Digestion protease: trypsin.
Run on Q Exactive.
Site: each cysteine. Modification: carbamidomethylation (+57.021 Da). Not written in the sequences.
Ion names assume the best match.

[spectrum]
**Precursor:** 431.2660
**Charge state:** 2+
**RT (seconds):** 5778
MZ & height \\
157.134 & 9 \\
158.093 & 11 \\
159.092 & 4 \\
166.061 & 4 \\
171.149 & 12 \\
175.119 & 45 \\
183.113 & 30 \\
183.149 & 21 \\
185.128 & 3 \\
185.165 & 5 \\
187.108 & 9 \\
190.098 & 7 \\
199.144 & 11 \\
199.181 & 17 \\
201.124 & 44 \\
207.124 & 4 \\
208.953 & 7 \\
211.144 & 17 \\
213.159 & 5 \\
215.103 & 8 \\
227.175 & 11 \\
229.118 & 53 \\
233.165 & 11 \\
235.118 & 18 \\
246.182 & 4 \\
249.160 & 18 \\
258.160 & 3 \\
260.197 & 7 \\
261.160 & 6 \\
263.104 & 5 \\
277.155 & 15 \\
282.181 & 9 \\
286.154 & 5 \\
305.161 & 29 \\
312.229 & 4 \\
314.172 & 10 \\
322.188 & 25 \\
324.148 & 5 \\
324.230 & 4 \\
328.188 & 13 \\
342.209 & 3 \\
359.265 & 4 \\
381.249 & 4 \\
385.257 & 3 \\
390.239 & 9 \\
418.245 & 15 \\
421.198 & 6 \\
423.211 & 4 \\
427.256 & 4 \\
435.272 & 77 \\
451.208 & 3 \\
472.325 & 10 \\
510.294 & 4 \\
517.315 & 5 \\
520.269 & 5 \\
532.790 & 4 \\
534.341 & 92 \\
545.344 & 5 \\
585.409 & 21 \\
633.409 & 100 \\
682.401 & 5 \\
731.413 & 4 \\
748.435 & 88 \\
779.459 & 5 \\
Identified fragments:
y1+ +R 175.119
y2+ +F 322.188
y3+ +L 435.272
y4+ +V 534.341
y5+ +V 633.409
y6+ +D 748.435
b2+ +LD 229.118
b3+ +V 328.188
b4+ +V 427.256
y1-NH3+ 158.093
y2-NH3+ 305.161
y3-NH3+ 418.245
y4-NH3+ 517.315
y6-NH3+ 731.413
a2+ 201.124
VV-CO internal 171.149
VL-CO internal 185.165
DV-CO internal 187.108
VV internal 199.144
VL internal 213.159
DV internal 215.103
LF-CO internal 233.165
LF internal 261.160
VVL internal 312.229
DVV internal 314.172
Top hit: LDVVLFR
Assignment confidence: 99%
Mods: none
Calculated monoisotopic mass: 860.5120 Da
Precursor error: +6.3 ppm
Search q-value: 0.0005
Residues whose order the peaks leave open: none